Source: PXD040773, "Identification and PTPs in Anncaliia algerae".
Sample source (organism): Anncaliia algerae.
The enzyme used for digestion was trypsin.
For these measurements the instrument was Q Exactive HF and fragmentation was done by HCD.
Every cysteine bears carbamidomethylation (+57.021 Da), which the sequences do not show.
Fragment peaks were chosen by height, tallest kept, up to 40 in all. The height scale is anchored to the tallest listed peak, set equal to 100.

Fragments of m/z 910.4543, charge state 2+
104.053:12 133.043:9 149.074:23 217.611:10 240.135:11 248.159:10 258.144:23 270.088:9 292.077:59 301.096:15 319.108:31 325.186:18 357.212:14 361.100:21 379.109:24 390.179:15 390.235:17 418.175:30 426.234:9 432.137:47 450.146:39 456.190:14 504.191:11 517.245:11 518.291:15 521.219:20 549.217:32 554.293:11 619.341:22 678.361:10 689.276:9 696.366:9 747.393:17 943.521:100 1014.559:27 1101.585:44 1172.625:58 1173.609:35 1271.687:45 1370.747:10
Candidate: MCSAVVASAPVQTQAATK, probability 99%
Modifications: only the fixed ones
Chemical formula: C75H130N22O26S2
Precursor error: -1.5 ppm
Explained intensity: 83%
From protein: 60S acidic ribosomal protein P2 (H312_01812, A0A059F175)
Protein's organism: Anncaliia algerae
Precursor neutral mass: 1818.894 Da
Residues whose order the peaks leave open: M1-C2, P10-V11, T17-K18
Assigned peaks: 248.159: y2+; 390.235: y4+; 518.291: y5+; 619.341: y6+; 747.393: y7+; 943.521: y9+; 1014.559: y10+; 1101.585: y11+; 1172.625: y12+; 1271.687: y13+; 1370.747: y14+; 292.077: b2+; 379.109: b3+; 450.146: b4+; 549.217: b5+; 361.100: b3-H2O+; 432.137: b4-H2O+; 521.219: a5+; 240.135: SAV-H2O internal; 258.144: SAV internal; 301.096: CSA-H2O internal; 319.108: CSA internal; 325.186: PVQ internal; 357.212: SAVV internal; 418.175: CSAV internal; 426.234: PVQT internal; 554.293: PVQTQ internal; 104.053: M immonium; 133.043: C(cam) immonium